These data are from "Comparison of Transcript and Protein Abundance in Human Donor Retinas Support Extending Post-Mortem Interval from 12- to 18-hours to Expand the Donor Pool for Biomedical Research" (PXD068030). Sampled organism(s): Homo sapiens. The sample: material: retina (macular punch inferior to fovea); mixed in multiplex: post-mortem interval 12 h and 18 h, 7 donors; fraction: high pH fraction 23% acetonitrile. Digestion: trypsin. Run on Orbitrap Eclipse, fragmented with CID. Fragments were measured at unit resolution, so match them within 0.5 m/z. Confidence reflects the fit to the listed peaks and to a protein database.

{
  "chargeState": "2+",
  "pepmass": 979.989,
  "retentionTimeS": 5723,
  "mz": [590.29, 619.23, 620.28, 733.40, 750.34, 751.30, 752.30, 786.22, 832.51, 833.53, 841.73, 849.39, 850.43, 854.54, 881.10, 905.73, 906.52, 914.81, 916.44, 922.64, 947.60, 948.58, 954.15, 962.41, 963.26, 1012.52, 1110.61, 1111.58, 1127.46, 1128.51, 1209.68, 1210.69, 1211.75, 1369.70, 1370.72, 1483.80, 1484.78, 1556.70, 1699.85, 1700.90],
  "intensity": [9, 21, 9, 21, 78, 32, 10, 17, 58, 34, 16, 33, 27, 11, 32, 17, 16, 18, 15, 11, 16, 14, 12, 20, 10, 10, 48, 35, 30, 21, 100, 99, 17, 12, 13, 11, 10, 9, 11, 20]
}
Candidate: (+304.21)-VTDLVDYVC(+57.02)NSEQL
Match probability: 0.99
PTMs: a TMTpro tag on the N-terminus and carbamidomethylation on C9; Elemental formula: C78[13C]7H136N18[15N]2O30S; Theoretical neutral mass: 1957.9627 Da; Share of listed intensity explained: 57%; Bonds covered: 8 of 13; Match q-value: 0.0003; From protein: Remodeling and spacing factor 1 (RSF1, Q96T23); Residues: 1428-1441; Order not shown by the fragments: V1-L4, S11-E12, Q13-L14
Assigned peaks:
590.29: y5
733.40: b4
750.34: y6
751.30: y6 13C
832.51: b5
833.53: b5 13C
849.39: y7
947.60: b6
1012.52: y8
1110.61: b7
1111.58: b7 13C
1127.46: y9
1128.51: y9 13C
1209.68: b8
1369.70: b9
1483.80: b10
1484.78: b10 13C
1699.85: b12